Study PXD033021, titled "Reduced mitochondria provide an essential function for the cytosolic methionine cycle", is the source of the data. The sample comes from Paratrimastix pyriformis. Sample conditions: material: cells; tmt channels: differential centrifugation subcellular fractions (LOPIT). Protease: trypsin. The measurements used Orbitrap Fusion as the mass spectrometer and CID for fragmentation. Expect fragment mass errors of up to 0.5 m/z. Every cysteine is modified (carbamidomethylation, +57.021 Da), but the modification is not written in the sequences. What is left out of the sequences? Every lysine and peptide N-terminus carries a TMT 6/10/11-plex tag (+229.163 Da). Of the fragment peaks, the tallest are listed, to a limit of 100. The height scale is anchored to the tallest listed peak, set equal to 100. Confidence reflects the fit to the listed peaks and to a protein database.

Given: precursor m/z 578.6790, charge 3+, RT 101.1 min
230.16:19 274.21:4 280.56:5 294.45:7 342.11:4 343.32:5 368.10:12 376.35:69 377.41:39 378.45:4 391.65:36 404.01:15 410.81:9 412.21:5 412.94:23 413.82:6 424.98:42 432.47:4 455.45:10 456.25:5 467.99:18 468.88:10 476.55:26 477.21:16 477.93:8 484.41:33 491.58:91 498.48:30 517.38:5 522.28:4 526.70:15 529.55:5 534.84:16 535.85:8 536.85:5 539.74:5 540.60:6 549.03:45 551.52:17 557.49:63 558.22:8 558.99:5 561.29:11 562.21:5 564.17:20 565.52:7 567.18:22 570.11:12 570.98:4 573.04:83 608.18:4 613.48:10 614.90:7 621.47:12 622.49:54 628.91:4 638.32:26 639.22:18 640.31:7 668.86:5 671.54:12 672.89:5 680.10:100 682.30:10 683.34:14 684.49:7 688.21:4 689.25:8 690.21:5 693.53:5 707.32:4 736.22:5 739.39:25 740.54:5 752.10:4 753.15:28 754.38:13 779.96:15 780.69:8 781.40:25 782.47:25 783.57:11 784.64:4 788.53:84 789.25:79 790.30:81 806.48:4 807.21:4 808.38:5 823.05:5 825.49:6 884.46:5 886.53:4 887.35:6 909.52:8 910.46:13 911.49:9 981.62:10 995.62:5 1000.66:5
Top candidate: KFNFTFDK
Posterior probability: 99%
Modified residues: only the fixed ones; Calculated monoisotopic mass: 1733.0121 Da; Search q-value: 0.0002; Protein match: Kinesin-like protein (PAPYR_725, A0ABQ8UVW2); Protein positions: 478-485; Observed mass: 1733.015 Da
Annotation: 368.10 = b(2)^2+ | 376.35 = y(1) | 424.98 = b(3)^2+ | 491.58 = y(2) | 498.48 = b(4)^2+ | 549.03 = b(5)^2+ | 573.04 = p-H2O^3+ | 613.48 = b(6)-H2O^2+ | 622.49 = b(6)^2+ | 638.32 = y(3) | 680.10 = b(7)^2+ | 739.39 = y(4) | 740.54 = y(4) M+1 | 886.53 = y(5) | 995.62 = b(4) | 1000.66 = y(6)